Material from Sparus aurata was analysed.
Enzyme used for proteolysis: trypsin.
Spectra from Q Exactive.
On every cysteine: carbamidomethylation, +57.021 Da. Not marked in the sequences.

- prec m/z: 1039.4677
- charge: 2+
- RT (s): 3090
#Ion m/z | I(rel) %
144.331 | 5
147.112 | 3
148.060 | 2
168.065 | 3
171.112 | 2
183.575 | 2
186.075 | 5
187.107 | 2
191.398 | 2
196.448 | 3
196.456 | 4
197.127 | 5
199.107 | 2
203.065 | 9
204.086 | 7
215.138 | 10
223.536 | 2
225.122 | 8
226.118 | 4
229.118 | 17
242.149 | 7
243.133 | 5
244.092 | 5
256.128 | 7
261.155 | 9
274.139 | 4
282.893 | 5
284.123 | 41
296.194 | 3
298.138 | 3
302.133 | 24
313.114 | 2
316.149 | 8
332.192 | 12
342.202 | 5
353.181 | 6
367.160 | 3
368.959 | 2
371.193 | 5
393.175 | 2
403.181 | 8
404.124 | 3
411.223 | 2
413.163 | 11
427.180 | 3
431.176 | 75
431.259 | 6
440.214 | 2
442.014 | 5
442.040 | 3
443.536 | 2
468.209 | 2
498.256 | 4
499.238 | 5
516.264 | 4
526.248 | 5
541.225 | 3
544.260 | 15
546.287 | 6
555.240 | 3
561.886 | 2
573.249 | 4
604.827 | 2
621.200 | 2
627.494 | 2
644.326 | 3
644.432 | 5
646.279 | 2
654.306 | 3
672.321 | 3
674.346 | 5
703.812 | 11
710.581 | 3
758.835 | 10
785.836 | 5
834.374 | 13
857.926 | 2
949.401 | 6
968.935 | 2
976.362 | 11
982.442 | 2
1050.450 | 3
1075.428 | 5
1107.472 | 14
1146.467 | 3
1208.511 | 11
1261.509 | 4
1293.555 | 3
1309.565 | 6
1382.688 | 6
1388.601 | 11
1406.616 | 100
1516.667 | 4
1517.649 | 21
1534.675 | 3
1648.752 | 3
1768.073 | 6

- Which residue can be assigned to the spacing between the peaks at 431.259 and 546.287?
  Here the gap is 115.028, a match for aspartate (D) with its residue mass of 115.027.

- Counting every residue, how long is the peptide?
  19 amino acid residues.

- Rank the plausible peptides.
  DSVEIQPTTGTDCQDVANK
Match confidence: 0.99

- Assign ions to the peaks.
  147.112 = y1 | 171.112 = internal-VA | 187.107 = internal-SV | 199.107 = internal-PT | 203.065 = b2 | 215.138 = internal-EI-CO | 225.122 = internal-EI-H2O | 226.118 = internal-QP | 229.118 = internal-VE | 242.149 = internal-IQ | 243.133 = internal-EI | 244.092 = internal-QD | 261.155 = y2 | 274.139 = a3 | 284.123 = b3-H2O | 298.138 = internal-SVE-H2O | 302.133 = b3 | 316.149 = internal-SVE | 332.192 = y3 | 342.202 = internal-VEI | 353.181 = internal-EIQ-H2O | 371.193 = internal-EIQ | 403.181 = a4 | 404.124 = internal-DCQ | 413.163 = b4-H2O | 431.176 = b4 | 431.259 = y4 | 516.264 = a5 | 526.248 = b5-H2O | 544.260 = b5 | 546.287 = y5 | 573.249 = internal-PTTGTD | 644.326 = a6 | 646.279 = y12-H2O^2 | 654.306 = b6-H2O | 672.321 = b6 | 674.346 = y6 | 703.812 = y13^2 | 758.835 = y14-H2O^2 | 834.374 = y7 | 949.401 = y8 | 1050.450 = y9 | 1107.472 = y10 | 1208.511 = y11 | 1309.565 = y12 | 1388.601 = y13-H2O | 1406.616 = y13 | 1516.667 = y14-H2O | 1517.649 = y14-NH3 | 1534.675 = y14

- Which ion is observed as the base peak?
  m/z 1406.616 is y13: the last 13 residues (PTTGTDCQDVANK), charge 1+.